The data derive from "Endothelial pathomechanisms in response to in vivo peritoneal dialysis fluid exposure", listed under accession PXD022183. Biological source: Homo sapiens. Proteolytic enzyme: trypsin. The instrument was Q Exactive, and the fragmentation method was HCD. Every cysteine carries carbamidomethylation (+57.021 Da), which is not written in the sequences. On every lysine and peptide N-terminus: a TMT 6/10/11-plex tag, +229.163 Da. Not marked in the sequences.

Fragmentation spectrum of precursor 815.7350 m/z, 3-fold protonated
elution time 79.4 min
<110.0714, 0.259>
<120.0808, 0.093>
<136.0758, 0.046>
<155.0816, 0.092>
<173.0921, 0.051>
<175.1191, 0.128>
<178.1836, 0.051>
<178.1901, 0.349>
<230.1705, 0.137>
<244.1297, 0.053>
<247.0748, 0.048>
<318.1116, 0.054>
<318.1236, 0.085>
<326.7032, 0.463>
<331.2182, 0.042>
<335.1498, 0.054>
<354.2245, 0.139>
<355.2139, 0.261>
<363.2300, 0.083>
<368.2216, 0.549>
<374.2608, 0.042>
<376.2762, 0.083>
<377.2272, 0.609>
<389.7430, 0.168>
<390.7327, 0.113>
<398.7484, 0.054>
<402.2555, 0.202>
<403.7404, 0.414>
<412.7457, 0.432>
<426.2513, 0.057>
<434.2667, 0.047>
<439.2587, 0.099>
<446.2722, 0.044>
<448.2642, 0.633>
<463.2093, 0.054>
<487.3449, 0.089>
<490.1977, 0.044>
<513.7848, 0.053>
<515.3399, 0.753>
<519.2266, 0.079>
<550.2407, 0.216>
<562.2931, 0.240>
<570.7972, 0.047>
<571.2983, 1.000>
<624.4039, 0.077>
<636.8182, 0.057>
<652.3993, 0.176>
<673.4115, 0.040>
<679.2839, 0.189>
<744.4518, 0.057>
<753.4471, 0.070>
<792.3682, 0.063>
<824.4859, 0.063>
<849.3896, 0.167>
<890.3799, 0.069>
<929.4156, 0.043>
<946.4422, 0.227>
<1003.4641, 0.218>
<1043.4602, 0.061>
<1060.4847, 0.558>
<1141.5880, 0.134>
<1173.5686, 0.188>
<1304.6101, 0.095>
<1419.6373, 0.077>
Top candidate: TAIHTAAMDMLGGPGIESQCR (confidence 0.99)
Precursor error: +0.8 ppm; Matched intensity: 83%; Taxon: Homo sapiens; Residues the ladder does not order: none
Annotation:
110.0714  imm. H
155.0816  int GP
173.0921  int TA
175.1191  y1
230.1705  intact tag
244.1297  int TAA
247.0748  int MD
318.1116  int AMD
318.1236  y2-NH3
326.7032  b4 2+
331.2182  b1
335.1498  y2
368.2216  b5-H2O 2+
374.2608  a2
377.2272  b5 2+
402.2555  b2
403.7404  b6-H2O 2+
412.7457  b6 2+
439.2587  b7-H2O 2+
448.2642  b7 2+
463.2093  y3
487.3449  a3
513.7848  b8 2+
515.3399  b3
550.2407  y4
562.2931  b9-H2O 2+
571.2983  b9 2+
624.4039  a4
636.8182  b10 2+
652.3993  b4
679.2839  y5
753.4471  b5
792.3682  y6
824.4859  b6
849.3896  y7
929.4156  y8-NH3
946.4422  y8
1003.4641  y9
1043.4602  y10-NH3
1060.4847  y10
1141.5880  b9
1173.5686  y11
1304.6101  y12
1419.6373  y13